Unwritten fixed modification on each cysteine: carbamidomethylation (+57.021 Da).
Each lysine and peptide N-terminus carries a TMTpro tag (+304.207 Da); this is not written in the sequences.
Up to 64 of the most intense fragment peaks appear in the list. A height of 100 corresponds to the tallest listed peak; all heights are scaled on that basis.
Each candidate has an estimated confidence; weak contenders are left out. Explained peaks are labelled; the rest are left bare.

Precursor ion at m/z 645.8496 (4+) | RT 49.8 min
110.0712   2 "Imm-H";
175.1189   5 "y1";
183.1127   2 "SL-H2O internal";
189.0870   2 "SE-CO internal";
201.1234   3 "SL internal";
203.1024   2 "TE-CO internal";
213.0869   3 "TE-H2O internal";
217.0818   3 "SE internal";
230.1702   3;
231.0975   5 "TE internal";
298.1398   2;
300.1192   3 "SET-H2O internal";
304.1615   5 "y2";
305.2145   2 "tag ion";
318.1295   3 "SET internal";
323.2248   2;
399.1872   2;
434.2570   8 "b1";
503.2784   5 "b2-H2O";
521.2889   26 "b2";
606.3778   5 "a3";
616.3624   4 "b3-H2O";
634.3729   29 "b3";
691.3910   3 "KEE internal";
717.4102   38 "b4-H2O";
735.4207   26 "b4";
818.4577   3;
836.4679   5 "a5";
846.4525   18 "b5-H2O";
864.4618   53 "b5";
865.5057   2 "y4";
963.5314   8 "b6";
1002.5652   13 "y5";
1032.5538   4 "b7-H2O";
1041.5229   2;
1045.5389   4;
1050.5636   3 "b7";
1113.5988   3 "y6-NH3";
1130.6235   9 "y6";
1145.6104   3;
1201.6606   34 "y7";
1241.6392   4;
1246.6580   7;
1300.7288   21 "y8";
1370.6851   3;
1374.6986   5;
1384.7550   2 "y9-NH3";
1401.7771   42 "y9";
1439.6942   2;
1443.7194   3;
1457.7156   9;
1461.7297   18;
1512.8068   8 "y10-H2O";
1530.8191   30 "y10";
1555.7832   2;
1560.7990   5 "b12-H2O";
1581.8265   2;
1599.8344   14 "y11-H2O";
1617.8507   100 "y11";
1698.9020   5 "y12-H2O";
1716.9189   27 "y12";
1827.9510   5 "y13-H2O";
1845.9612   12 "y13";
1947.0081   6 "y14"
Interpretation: ESLTEVSETVAQHKEER 0.99
Elemental formula: C97[13C]14H184N26[15N]4O39
Monoisotopic mass: 2579.3688 Da
Error: +0.2 ppm
Share of listed intensity explained: 89%
Bonds covered: 15 of 16
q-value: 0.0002
From protein: Reticulon-4 (Rtn4, Q9JK11)
Location: 746-762
Precursor neutral mass: 2579.369 Da
Order not shown by the fragments: K14-E15

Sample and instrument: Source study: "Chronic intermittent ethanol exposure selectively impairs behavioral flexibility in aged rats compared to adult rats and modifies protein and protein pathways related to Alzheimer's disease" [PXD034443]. Sample from Rattus norvegicus. The proteins underwent trypsin digestion. Acquisition instrument: Q Exactive HF.